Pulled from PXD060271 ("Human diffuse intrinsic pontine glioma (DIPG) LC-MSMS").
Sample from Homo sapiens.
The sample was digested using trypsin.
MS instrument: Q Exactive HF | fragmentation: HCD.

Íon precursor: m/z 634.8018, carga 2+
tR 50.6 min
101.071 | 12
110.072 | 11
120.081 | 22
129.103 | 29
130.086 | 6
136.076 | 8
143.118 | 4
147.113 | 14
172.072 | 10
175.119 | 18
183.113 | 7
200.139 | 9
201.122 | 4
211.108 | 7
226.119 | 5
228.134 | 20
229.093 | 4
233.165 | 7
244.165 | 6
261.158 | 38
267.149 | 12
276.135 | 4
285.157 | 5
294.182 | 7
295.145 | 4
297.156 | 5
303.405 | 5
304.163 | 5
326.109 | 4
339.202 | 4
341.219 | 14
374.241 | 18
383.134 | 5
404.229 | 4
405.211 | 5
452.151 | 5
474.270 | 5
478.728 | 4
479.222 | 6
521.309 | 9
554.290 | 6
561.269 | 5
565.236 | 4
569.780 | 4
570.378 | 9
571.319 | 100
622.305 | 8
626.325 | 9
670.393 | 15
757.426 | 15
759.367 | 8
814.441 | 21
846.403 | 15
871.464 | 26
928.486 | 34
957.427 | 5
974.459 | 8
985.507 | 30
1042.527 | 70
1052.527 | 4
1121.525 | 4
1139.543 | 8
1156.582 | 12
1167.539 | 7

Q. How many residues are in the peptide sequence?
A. 9 residues in total.

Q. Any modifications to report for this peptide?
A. The answer is no.

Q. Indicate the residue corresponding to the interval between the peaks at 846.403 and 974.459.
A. Gap of 128.056 observed, consistent with residue mass 128.059 for glutamine (Q).

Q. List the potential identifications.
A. FFQSHYFHR 99%

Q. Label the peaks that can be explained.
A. 120.081 is immonium F | 175.119 is y_1 | 846.403 is y_6 | 101.071 is immonium Q | 267.149 is a_2 | 110.072 is immonium H | 136.076 is immonium Y | 622.305 is y_4 | 974.459 is y_7 | 759.367 is y_5 | 479.222 is b_7(2+) | 561.269 is y_8(2+) | 957.427 is b_7 | 295.145 is b_2 | 1121.525 is y_8 | 478.728 is y_7-H2O(2+)

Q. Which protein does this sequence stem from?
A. General transcription factor IIH subunit 1 (GTF2H1, P32780), residues 224 to 232.

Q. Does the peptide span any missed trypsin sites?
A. No missed cleavages.

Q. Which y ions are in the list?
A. y1, y4, y5, y6, y7 and y8.

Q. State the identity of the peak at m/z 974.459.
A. m/z 974.459 = y_7; the last 7 residues (QSHYFHR), charge 1+.